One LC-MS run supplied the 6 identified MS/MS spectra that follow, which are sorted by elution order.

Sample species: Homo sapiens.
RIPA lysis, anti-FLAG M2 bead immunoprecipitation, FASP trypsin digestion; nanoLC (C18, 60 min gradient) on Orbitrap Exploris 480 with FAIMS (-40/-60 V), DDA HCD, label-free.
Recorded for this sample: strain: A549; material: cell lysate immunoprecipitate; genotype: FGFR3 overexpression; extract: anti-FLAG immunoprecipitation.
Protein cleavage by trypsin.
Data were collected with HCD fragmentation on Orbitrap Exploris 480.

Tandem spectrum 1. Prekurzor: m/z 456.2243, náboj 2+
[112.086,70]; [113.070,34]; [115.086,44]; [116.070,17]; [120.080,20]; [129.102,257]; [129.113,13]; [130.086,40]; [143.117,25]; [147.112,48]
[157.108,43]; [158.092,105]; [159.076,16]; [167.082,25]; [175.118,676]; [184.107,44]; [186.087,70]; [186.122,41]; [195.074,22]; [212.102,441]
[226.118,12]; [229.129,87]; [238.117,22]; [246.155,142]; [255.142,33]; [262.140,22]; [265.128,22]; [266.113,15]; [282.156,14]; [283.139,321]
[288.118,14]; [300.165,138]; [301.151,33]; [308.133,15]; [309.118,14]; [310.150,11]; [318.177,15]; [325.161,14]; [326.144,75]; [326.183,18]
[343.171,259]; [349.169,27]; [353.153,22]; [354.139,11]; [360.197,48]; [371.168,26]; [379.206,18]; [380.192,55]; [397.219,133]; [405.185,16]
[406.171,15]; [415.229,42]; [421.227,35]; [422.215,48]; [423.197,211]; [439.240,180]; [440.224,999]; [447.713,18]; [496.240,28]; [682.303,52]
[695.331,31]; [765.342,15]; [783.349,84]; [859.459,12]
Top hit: KTGEFSDK, 0.90
Chemical formula: C39H62N10O15 | Mass error: -6.1 ppm | Intensity explained: 11% | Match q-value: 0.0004 | Observed mass: 910.434 Da
Assigned peaks:
[112.086,70] (unknown); [113.070,34] (unknown); [115.086,44] (unknown); [116.070,17] (unknown); [120.080,20] (immonium F); [129.102,257] (y1-18); [129.113,13] (unknown); [130.086,40] (y1-17); [143.117,25] (unknown); [147.112,48] (y1)
[157.108,43] (unknown); [158.092,105] (unknown); [159.076,16] (unknown); [167.082,25] (unknown); [175.118,676] (unknown); [184.107,44] (unknown); [186.087,70] (unknown); [186.122,41] (unknown); [195.074,22] (unknown); [212.102,441] (unknown)
[226.118,12] (unknown); [229.129,87] (unknown); [238.117,22] (unknown); [246.155,142] (unknown); [255.142,33] (unknown); [262.140,22] (y2); [265.128,22] (unknown); [266.113,15] (unknown); [282.156,14] (unknown); [283.139,321] (unknown)
[288.118,14] (unknown); [300.165,138] (unknown); [301.151,33] (unknown); [308.133,15] (unknown); [309.118,14] (unknown); [310.150,11] (unknown); [318.177,15] (unknown); [325.161,14] (unknown); [326.144,75] (unknown); [326.183,18] (unknown)
[343.171,259] (unknown); [349.169,27] (y3); [353.153,22] (unknown); [354.139,11] (unknown); [360.197,48] (unknown); [371.168,26] (unknown); [379.206,18] (unknown); [380.192,55] (unknown); [397.219,133] (unknown); [405.185,16] (unknown)
[406.171,15] (unknown); [415.229,42] (unknown); [421.227,35] (unknown); [422.215,48] (unknown); [423.197,211] (unknown); [439.240,180] (unknown); [440.224,999] (unknown); [447.713,18] (precursor-17^2); [496.240,28] (y4); [682.303,52] (y6)
[695.331,31] (unknown); [765.342,15] (b7); [783.349,84] (y7); [859.459,12] (unknown)

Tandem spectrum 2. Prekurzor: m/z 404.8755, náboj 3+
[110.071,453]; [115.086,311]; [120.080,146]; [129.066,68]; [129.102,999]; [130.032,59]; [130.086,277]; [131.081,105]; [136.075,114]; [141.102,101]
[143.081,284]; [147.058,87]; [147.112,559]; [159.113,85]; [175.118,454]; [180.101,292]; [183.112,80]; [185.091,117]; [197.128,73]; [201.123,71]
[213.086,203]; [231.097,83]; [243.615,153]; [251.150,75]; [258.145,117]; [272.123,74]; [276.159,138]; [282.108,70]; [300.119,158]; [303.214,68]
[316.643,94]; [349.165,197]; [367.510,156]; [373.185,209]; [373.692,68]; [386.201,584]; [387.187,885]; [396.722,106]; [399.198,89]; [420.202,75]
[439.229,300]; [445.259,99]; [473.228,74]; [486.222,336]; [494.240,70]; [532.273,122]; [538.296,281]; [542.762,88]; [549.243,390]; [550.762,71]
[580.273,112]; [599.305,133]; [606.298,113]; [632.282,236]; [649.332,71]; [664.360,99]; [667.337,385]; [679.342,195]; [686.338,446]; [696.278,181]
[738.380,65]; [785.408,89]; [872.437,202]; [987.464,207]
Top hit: KPDSVSLHC[+71.0371]R, 0.90
Observed mass: 1211.605 Da
Assigned peaks:
[110.071,453] (immonium H); [115.086,311] (unknown); [120.080,146] (unknown); [129.066,68] (unknown); [129.102,999] (unknown); [130.032,59] (unknown); [130.086,277] (unknown); [131.081,105] (unknown); [136.075,114] (unknown); [141.102,101] (unknown)
[143.081,284] (unknown); [147.058,87] (unknown); [147.112,559] (unknown); [159.113,85] (unknown); [175.118,454] (y1); [180.101,292] (unknown); [183.112,80] (unknown); [185.091,117] (unknown); [197.128,73] (unknown); [201.123,71] (unknown)
[213.086,203] (unknown); [231.097,83] (unknown); [243.615,153] (y3^2); [251.150,75] (unknown); [258.145,117] (unknown); [272.123,74] (unknown); [276.159,138] (unknown); [282.108,70] (internal-PDS-18); [300.119,158] (internal-PDS); [303.214,68] (unknown)
[316.643,94] (unknown); [349.165,197] (y2); [367.510,156] (unknown); [373.185,209] (unknown); [373.692,68] (unknown); [386.201,584] (unknown); [387.187,885] (unknown); [396.722,106] (unknown); [399.198,89] (precursor-17^3); [420.202,75] (unknown)
[439.229,300] (unknown); [445.259,99] (unknown); [473.228,74] (unknown); [486.222,336] (y3); [494.240,70] (y8^2); [532.273,122] (unknown); [538.296,281] (unknown); [542.762,88] (y9^2); [549.243,390] (unknown); [550.762,71] (unknown)
[580.273,112] (unknown); [599.305,133] (y4); [606.298,113] (unknown); [632.282,236] (unknown); [649.332,71] (unknown); [664.360,99] (unknown); [667.337,385] (unknown); [679.342,195] (unknown); [686.338,446] (y5); [696.278,181] (unknown)
[738.380,65] (unknown); [785.408,89] (y6); [872.437,202] (y7); [987.464,207] (y8)

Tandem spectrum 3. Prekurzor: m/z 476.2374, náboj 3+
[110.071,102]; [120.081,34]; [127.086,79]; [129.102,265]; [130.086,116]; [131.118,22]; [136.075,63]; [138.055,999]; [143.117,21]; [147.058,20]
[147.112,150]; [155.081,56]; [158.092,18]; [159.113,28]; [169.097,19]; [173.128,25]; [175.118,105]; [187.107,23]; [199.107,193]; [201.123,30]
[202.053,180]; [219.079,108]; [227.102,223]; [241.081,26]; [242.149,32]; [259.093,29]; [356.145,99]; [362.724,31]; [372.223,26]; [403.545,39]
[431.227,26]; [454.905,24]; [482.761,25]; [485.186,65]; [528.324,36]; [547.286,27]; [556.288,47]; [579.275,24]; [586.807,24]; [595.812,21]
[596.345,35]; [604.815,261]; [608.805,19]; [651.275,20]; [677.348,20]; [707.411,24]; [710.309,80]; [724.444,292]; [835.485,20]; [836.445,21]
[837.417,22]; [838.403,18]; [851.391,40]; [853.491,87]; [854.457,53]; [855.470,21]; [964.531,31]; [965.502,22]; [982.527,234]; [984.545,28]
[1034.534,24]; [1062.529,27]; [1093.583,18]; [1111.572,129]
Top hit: AM[+15.9949]PEEEPVRGPAK, 0.99
Chemical formula: C60H99N17O21S | Mass error: -1.3 ppm | Intensity explained: 44% | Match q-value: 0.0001 | Observed mass: 1425.690 Da
Assigned peaks:
[110.071,102] (unknown); [120.081,34] (unknown); [127.086,79] (unknown); [129.102,265] (y1-18); [130.086,116] (y1-17); [131.118,22] (unknown); [136.075,63] (unknown); [138.055,999] (unknown); [143.117,21] (unknown); [147.058,20] (unknown)
[147.112,150] (y1); [155.081,56] (b2-64); [158.092,18] (unknown); [159.113,28] (unknown); [169.097,19] (unknown); [173.128,25] (unknown); [175.118,105] (unknown); [187.107,23] (unknown); [199.107,193] (unknown); [201.123,30] (y2-17)
[202.053,180] (unknown); [219.079,108] (b2); [227.102,223] (unknown); [241.081,26] (unknown); [242.149,32] (unknown); [259.093,29] (unknown); [356.145,99] (internal-PEE); [362.724,31] (y7^2); [372.223,26] (y4); [403.545,39] (y11^3)
[431.227,26] (unknown); [454.905,24] (precursor-64^3); [482.761,25] (y9-18^2); [485.186,65] (internal-PEEE); [528.324,36] (y5); [547.286,27] (y10-18^2); [556.288,47] (y10^2); [579.275,24] (unknown); [586.807,24] (unknown); [595.812,21] (y11-18^2)
[596.345,35] (unknown); [604.815,261] (y11^2); [608.805,19] (unknown); [651.275,20] (unknown); [677.348,20] (unknown); [707.411,24] (y7-17); [710.309,80] (unknown); [724.444,292] (y7); [835.485,20] (unknown); [836.445,21] (unknown)
[837.417,22] (unknown); [838.403,18] (unknown); [851.391,40] (unknown); [853.491,87] (y8); [854.457,53] (unknown); [855.470,21] (unknown); [964.531,31] (unknown); [965.502,22] (y9-17); [982.527,234] (y9); [984.545,28] (unknown)
[1034.534,24] (unknown); [1062.529,27] (unknown); [1093.583,18] (unknown); [1111.572,129] (y10)

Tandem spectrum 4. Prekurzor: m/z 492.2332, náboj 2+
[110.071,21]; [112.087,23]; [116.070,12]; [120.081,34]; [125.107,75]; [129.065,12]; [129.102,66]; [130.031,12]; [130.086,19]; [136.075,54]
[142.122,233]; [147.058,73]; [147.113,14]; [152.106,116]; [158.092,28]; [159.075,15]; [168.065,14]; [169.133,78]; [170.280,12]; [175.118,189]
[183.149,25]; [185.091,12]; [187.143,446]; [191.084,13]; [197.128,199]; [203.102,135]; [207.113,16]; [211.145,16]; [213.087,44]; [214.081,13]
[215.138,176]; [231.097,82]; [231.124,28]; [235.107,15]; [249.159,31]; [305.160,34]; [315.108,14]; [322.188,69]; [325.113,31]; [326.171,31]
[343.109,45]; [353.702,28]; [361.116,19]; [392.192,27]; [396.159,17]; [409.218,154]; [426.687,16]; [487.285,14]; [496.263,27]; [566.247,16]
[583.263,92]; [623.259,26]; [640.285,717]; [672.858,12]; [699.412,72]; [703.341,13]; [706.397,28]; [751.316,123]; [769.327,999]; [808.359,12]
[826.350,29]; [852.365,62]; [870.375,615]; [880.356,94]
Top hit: LTEGC[+71.0371]SFR, 0.90
Observed mass: 982.452 Da
Assigned peaks:
[110.071,21] (unknown); [112.087,23] (immonium R-17); [116.070,12] (unknown); [120.081,34] (immonium F); [125.107,75] (unknown); [129.065,12] (unknown); [129.102,66] (unknown); [130.031,12] (unknown); [130.086,19] (unknown); [136.075,54] (unknown)
[142.122,233] (unknown); [147.058,73] (unknown); [147.113,14] (unknown); [152.106,116] (unknown); [158.092,28] (y1-17); [159.075,15] (unknown); [168.065,14] (unknown); [169.133,78] (unknown); [170.280,12] (unknown); [175.118,189] (y1)
[183.149,25] (unknown); [185.091,12] (unknown); [187.143,446] (a2); [191.084,13] (unknown); [197.128,199] (b2-18); [203.102,135] (internal-TE-28); [207.113,16] (internal-SF-28); [211.145,16] (unknown); [213.087,44] (internal-TE-18); [214.081,13] (unknown)
[215.138,176] (b2); [231.097,82] (internal-TE); [231.124,28] (unknown); [235.107,15] (internal-SF); [249.159,31] (unknown); [305.160,34] (y2-17); [315.108,14] (unknown); [322.188,69] (y2); [325.113,31] (unknown); [326.171,31] (b3-18)
[343.109,45] (internal-EGC[+71.0371]-18); [353.702,28] (unknown); [361.116,19] (internal-EGC[+71.0371]); [392.192,27] (y3-17); [396.159,17] (unknown); [409.218,154] (y3); [426.687,16] (y7-18^2); [487.285,14] (unknown); [496.263,27] (unknown); [566.247,16] (unknown)
[583.263,92] (y4); [623.259,26] (y5-17); [640.285,717] (y5); [672.858,12] (unknown); [699.412,72] (unknown); [703.341,13] (unknown); [706.397,28] (unknown); [751.316,123] (y6-18); [769.327,999] (y6); [808.359,12] (unknown)
[826.350,29] (unknown); [852.365,62] (y7-18); [870.375,615] (y7); [880.356,94] (unknown)

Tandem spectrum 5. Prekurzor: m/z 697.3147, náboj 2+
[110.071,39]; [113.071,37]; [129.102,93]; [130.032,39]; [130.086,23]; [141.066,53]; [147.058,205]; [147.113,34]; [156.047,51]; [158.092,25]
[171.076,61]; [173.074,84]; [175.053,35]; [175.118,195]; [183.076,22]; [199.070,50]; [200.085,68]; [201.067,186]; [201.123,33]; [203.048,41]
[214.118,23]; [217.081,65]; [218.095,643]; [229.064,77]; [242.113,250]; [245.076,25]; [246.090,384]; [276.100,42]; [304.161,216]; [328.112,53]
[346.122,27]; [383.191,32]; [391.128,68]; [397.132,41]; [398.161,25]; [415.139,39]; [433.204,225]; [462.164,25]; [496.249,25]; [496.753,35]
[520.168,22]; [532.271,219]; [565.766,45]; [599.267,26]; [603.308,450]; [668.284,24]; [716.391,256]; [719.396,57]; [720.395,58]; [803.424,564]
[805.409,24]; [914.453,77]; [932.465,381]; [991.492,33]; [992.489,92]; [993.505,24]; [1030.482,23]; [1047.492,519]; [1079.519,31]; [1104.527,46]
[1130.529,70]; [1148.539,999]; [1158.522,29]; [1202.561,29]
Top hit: AC[+71.0371]TDESLAVEER, 0.90
Observed mass: 1392.615 Da
Assigned peaks:
[110.071,39] (unknown); [113.071,37] (unknown); [129.102,93] (unknown); [130.032,39] (unknown); [130.086,23] (unknown); [141.066,53] (unknown); [147.058,205] (unknown); [147.113,34] (unknown); [156.047,51] (unknown); [158.092,25] (y1-17)
[171.076,61] (unknown); [173.074,84] (unknown); [175.053,35] (unknown); [175.118,195] (y1); [183.076,22] (unknown); [199.070,50] (internal-TD-18); [200.085,68] (unknown); [201.067,186] (unknown); [201.123,33] (internal-SL); [203.048,41] (unknown)
[214.118,23] (unknown); [217.081,65] (internal-TD); [218.095,643] (a2); [229.064,77] (unknown); [242.113,250] (unknown); [245.076,25] (internal-DE); [246.090,384] (b2); [276.100,42] (internal-C[+71.0371]T); [304.161,216] (y2); [328.112,53] (internal-TDE-18)
[346.122,27] (internal-TDE); [383.191,32] (unknown); [391.128,68] (internal-C[+71.0371]TD); [397.132,41] (unknown); [398.161,25] (unknown); [415.139,39] (unknown); [433.204,225] (y3); [462.164,25] (b4); [496.249,25] (unknown); [496.753,35] (unknown)
[520.168,22] (internal-C[+71.0371]TDE); [532.271,219] (y4); [565.766,45] (y10-18^2); [599.267,26] (unknown); [603.308,450] (y5); [668.284,24] (unknown); [716.391,256] (y6); [719.396,57] (unknown); [720.395,58] (unknown); [803.424,564] (y7)
[805.409,24] (unknown); [914.453,77] (y8-18); [932.465,381] (y8); [991.492,33] (unknown); [992.489,92] (unknown); [993.505,24] (unknown); [1030.482,23] (unknown); [1047.492,519] (y9); [1079.519,31] (unknown); [1104.527,46] (unknown)
[1130.529,70] (y10-18); [1148.539,999] (y10); [1158.522,29] (unknown); [1202.561,29] (unknown)

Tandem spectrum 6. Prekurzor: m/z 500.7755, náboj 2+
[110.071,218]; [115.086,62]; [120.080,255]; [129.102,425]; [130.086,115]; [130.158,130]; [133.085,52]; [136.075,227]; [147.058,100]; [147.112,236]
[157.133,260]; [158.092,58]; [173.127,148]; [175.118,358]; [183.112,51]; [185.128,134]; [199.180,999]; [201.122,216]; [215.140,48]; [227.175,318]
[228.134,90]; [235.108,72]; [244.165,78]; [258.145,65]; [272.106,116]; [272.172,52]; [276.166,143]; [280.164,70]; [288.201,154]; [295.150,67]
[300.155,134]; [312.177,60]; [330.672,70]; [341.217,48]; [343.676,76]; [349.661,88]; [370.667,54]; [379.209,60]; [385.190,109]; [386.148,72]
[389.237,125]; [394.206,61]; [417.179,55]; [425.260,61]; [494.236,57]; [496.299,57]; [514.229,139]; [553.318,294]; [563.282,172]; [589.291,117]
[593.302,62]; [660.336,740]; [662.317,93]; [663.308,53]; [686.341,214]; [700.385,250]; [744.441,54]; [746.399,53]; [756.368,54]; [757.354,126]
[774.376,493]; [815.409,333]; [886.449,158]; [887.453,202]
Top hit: LLNPC[+71.0371]LEK, 0.90
Observed mass: 999.536 Da
Assigned peaks:
[110.071,218] (unknown); [115.086,62] (unknown); [120.080,255] (unknown); [129.102,425] (y1-18); [130.086,115] (y1-17); [130.158,130] (unknown); [133.085,52] (unknown); [136.075,227] (unknown); [147.058,100] (unknown); [147.112,236] (y1)
[157.133,260] (unknown); [158.092,58] (unknown); [173.127,148] (unknown); [175.118,358] (unknown); [183.112,51] (unknown); [185.128,134] (unknown); [199.180,999] (a2); [201.122,216] (unknown); [215.140,48] (unknown); [227.175,318] (b2)
[228.134,90] (unknown); [235.108,72] (unknown); [244.165,78] (unknown); [258.145,65] (y2-18); [272.106,116] (unknown); [272.172,52] (unknown); [276.166,143] (unknown); [280.164,70] (unknown); [288.201,154] (unknown); [295.150,67] (unknown)
[300.155,134] (unknown); [312.177,60] (unknown); [330.672,70] (y5^2); [341.217,48] (b3); [343.676,76] (unknown); [349.661,88] (unknown); [370.667,54] (unknown); [379.209,60] (unknown); [385.190,109] (internal-PC[+71.0371]L); [386.148,72] (internal-NPC[+71.0371])
[389.237,125] (y3); [394.206,61] (unknown); [417.179,55] (internal-C[+71.0371]LE); [425.260,61] (unknown); [494.236,57] (unknown); [496.299,57] (unknown); [514.229,139] (internal-PC[+71.0371]LE); [553.318,294] (unknown); [563.282,172] (y4); [589.291,117] (unknown)
[593.302,62] (unknown); [660.336,740] (y5); [662.317,93] (unknown); [663.308,53] (unknown); [686.341,214] (unknown); [700.385,250] (unknown); [744.441,54] (unknown); [746.399,53] (unknown); [756.368,54] (y6-18); [757.354,126] (y6-17)
[774.376,493] (y6); [815.409,333] (unknown); [886.449,158] (unknown); [887.453,202] (y7)